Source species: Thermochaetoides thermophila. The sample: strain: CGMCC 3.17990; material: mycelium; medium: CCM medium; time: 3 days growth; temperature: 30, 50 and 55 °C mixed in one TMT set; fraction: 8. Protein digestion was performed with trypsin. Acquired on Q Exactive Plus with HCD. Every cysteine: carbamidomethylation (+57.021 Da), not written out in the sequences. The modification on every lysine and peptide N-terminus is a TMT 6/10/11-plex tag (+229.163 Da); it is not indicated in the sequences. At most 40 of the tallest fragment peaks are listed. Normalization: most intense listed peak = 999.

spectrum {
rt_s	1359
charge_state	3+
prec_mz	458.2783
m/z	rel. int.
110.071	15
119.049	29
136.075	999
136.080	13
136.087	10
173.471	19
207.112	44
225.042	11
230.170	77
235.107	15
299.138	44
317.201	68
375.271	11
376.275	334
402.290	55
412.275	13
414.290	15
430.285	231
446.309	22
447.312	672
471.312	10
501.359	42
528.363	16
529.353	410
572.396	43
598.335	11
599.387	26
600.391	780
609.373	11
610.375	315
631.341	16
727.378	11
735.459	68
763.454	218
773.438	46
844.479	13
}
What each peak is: 376.275 (y1 +K), 447.312 (y2 +A), 610.375 (y3 +Y), 773.438 (y4 +Y), 844.479 (y5 +A), 317.201 (b1 +S), 430.285 (b2 +I), 529.353 (b3 +V), 600.391 (b4 +A), 763.454 (b5 +Y), 412.275 (b2-H2O), 402.290 (a2), 501.359 (a3), 572.396 (a4), 735.459 (a5), 207.112 (int(AY-CO)), 235.107 (int(AY)), 136.075 (immonium Y), 230.170 (intact tag)
Ranked matches:
1) SIVAYYAK (confidence 99%)
Mods: only the fixed ones; Bonds covered: 7 of 7; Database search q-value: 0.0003; Protein's organism: Chaetomium thermophilum